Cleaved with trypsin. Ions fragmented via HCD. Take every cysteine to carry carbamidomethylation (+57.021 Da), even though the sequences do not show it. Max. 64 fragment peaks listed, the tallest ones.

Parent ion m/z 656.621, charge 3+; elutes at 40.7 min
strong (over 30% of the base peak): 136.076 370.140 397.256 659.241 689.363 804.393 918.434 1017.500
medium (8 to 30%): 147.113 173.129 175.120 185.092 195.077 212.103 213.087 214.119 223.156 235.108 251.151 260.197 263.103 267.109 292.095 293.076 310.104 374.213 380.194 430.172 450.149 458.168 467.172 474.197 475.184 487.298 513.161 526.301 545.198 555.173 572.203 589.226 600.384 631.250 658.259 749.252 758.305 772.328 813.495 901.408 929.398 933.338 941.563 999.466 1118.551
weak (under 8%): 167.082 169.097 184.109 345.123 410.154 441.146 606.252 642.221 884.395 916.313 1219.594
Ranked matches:
* NPDFDCTTVNDYEHIK - secure, 98%
Mods: only the fixed ones; Chemical formula: C84H122N22O31S; Theoretical neutral mass: 1966.8367 Da; Matched intensity: 65%; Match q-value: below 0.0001; Neutral mass: 1966.841 Da; Residues the ladder does not order: N1-P2, D3-F4
Assigned peaks: immonium Y (136.076); y1+ (147.113); a2+ (184.109); internal PD-CO (185.092); b2-NH3+ (195.077); b2+ (212.103); internal PD (213.087); internal VN (214.119); internal HI-CO (223.156); internal DF-CO (235.108); internal HI (251.151); y2+ (260.197); internal DF (263.103); internal EH (267.109); b3-NH3+ (310.104); internal EHI (380.194); y3+ (397.256); internal YEH (430.172); b4+ (474.197); internal PDFD (475.184); y4+ (526.301); internal DYEH (545.198); b5-NH3+ (572.203); b5+ (589.226); y5+ (689.363); b6+ (749.252); y6+ (804.393); y7-NH3+ (901.408); y7+ (918.434); b8-H2O+ (933.338); y8+ (1017.500); y9+ (1118.551); y10+ (1219.594)
Apparently also in the isolation window: EELQNVIIAQR, 2+, precursor 656.87. Ions: y1+ (175.120); y3+ (374.213); y4+ (487.298); y5+ (600.384); y7+ (813.495)